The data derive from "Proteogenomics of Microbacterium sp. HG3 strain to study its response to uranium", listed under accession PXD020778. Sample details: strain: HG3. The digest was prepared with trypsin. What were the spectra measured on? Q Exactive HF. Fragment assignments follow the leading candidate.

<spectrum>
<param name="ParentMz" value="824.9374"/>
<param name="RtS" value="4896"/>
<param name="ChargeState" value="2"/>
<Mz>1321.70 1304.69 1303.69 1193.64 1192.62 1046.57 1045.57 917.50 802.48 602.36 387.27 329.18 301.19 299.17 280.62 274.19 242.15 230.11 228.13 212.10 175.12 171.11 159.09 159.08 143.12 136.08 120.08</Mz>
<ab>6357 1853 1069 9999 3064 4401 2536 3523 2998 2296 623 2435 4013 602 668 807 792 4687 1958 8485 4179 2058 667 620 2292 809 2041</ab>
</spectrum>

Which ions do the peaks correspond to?
y1 +R	175.12
y2 +V	274.19
y3 +L	387.27
y5 +SQ	602.36
y7 +SL	802.48
y8 +D	917.50
y9 +Q	1045.57
y10 +F	1192.62
b2 +AS	159.08
b3 +A	230.11
b4 +V	329.18
b3-H2O	212.10
a4	301.19
int. AV-CO	143.12
int. AV	171.11
int. VQ	228.13
int. QL	242.15
int. AVQ	299.17
imm(F)	120.08

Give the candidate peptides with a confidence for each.
- ASAVQFQDSLSQLVR 99%

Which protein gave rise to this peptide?
Flagellar hook protein FlgE (PWF71_04365, A0AAJ5VCW1, Microbacterium maritypicum), residues 36 to 50 (shared; other genes: 2).

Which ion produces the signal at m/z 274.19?
At m/z 274.19: y2, corresponding to the last 2 residues (VR), charge 1+.